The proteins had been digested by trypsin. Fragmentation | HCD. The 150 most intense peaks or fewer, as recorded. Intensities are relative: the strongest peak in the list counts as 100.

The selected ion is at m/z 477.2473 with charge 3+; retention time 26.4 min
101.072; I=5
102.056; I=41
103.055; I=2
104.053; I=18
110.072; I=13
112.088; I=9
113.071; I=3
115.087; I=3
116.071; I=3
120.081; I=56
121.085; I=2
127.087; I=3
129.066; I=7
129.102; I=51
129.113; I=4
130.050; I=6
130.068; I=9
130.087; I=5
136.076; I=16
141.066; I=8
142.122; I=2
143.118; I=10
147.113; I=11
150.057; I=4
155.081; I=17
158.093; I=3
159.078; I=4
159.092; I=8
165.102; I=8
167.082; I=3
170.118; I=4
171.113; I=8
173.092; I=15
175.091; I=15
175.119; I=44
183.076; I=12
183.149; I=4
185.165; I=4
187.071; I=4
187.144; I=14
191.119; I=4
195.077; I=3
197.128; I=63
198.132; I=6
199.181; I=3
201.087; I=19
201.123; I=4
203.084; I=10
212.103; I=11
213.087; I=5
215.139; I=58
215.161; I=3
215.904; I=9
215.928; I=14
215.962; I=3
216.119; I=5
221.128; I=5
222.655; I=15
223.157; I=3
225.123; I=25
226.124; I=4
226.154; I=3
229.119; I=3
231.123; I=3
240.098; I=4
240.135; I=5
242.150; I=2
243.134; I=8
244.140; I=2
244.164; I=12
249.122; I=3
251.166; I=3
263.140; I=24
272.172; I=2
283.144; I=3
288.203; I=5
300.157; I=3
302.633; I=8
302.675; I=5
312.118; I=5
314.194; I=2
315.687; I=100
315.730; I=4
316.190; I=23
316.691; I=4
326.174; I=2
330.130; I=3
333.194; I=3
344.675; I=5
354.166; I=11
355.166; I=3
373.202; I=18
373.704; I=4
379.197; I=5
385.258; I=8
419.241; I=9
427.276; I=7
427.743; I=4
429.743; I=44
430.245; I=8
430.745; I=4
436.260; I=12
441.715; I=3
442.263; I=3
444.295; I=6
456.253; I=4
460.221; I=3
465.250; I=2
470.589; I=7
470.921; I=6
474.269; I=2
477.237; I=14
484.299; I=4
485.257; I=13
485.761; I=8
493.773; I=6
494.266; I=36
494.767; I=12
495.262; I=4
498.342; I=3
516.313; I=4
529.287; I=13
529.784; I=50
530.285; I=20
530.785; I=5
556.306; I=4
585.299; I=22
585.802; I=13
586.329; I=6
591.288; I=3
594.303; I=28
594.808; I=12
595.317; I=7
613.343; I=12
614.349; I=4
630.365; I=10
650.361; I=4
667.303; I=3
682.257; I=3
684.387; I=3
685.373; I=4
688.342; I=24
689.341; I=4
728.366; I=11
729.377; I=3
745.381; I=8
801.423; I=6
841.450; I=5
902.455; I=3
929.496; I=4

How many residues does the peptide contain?
It has 12 residues.

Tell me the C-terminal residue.
R = arginine.

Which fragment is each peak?
a1 at 102.056, imm R-NH3 at 112.088, imm R at 129.113, y1-NH3 at 158.093, int(GE-CO) at 159.078, int(EA-CO) at 173.092, y1 at 175.119, int(EA-H2O) at 183.076, int(GE) at 187.071, int(EA) at 201.087, int(LD-CO) at 201.123, a2 at 215.139, y3++ at 222.655, y3++ isotope at 223.157, b2-H2O at 225.123, b2-H2O isotope at 226.124, int(LD) at 229.119, b2 at 243.134, b2 isotope at 244.140, int(GEI) at 300.157, int(EAE-H2O) at 312.118, y2-NH3 at 314.194, y5++ at 315.687, y5++ isotope at 316.190, y5++ 2nd isotope at 316.691, int(EAE) at 330.130, b3-H2O at 354.166, b3-H2O isotope at 355.166, y6++ at 373.202, y6++ isotope at 373.704, y3-NH3 at 427.276, y7++ at 429.743, y7++ isotope at 430.245, y7++ 2nd isotope at 430.745, int(GEIR) at 456.253, y8-H2O++ at 485.257, y8-H2O++ isotope at 485.761, y8++ at 494.266, y8++ isotope at 494.767, y9++ at 529.784, y9++ isotope at 530.285, y9++ 2nd isotope at 530.785, y10-H2O++ at 585.299, y10-H2O++ isotope at 585.802, y10++ at 594.303, y10++ isotope at 594.808, y5-NH3 at 613.343, y5-NH3 isotope at 614.349, y5 at 630.365, y6-NH3 at 728.366, y7-NH3 at 841.450

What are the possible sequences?
ELEAELDGEIRR
Certainty: 99%
Lower-ranked matches: n/a

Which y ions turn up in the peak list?
y1, y3, y5, y6, y7, y8, y9 and y10.

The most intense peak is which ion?
At m/z 315.687 the ion is y5++, which denotes the last 5 residues (GEIRR), charge 2+.